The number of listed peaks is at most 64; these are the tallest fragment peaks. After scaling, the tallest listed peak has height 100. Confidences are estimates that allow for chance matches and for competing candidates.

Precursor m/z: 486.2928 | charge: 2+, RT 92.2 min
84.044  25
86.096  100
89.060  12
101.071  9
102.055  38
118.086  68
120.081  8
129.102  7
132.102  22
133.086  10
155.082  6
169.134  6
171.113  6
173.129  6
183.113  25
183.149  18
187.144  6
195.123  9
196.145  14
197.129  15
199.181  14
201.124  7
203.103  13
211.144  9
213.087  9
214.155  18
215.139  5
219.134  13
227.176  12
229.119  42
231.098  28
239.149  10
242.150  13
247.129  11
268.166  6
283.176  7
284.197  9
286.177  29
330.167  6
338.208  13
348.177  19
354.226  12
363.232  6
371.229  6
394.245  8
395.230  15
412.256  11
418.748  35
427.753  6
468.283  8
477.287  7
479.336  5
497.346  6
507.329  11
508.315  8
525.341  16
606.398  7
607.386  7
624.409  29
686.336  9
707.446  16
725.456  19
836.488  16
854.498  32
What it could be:
- QILGLVTEV | 99%
Molecular formula: C44H78N10O14
Precursor error: +1.2 ppm
Protein's organism: Homo sapiens
Precursor neutral mass: 970.571 Da
Assignments:
84.044  25 (immonium E-H2O)
86.096  100 (immonium L/I)
89.060  12 (?)
101.071  9 (a1)
102.055  38 (immonium E)
118.086  68 (y1)
120.081  8 (?)
129.102  7 (?)
132.102  22 (?)
133.086  10 (?)
155.082  6 (?)
169.134  6 (?)
171.113  6 (internal LG)
173.129  6 (internal VT-CO)
183.113  25 (internal VT-H2O)
183.149  18 (?)
187.144  6 (?)
195.123  9 (?)
196.145  14 (?)
197.129  15 (?)
199.181  14 (internal IL-CO)
201.124  7 (internal VT)
203.103  13 (internal TE-CO)
211.144  9 (?)
213.087  9 (internal TE-H2O)
214.155  18 (a2)
215.139  5 (?)
219.134  13 (?)
227.176  12 (internal IL)
229.119  42 (y2-H2O)
231.098  28 (internal TE)
239.149  10 (?)
242.150  13 (b2)
247.129  11 (y2)
268.166  6 (?)
283.176  7 (?)
284.197  9 (internal ILG)
286.177  29 (?)
330.167  6 (y3-H2O)
338.208  13 (b3-NH3)
348.177  19 (y3)
354.226  12 (?)
363.232  6 (?)
371.229  6 (internal GLVT)
394.245  8 (b4-H2O)
395.230  15 (b4-NH3)
412.256  11 (b4)
418.748  35 (?)
427.753  6 (?)
468.283  8 (?)
477.287  7 (parent-H2O^2+)
479.336  5 (?)
497.346  6 (a5)
507.329  11 (b5-H2O)
508.315  8 (b5-NH3)
525.341  16 (b5)
606.398  7 (b6-H2O)
607.386  7 (b6-NH3)
624.409  29 (b6)
686.336  9 (?)
707.446  16 (b7-H2O)
725.456  19 (b7)
836.488  16 (b8-H2O)
854.498  32 (b8)

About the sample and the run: Sampled organism(s): Homo sapiens. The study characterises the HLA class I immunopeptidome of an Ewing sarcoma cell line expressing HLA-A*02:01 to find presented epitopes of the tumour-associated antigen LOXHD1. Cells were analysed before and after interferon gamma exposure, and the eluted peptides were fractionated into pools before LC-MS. Recorded for this sample: run type: fraction series; strain: SK-N-MC expressing HLA-A*02:01; material: cells; health: Ewing sarcoma; treatment: interferon gamma; dose: 100 IU/mL; time: 24 h; extract: HLA class I peptides (bb7.2 immunoprecipitation); fraction: 7. Prep note: protease digestion skipped. The instrument in this experiment was Orbitrap Fusion; ions were fragmented by HCD.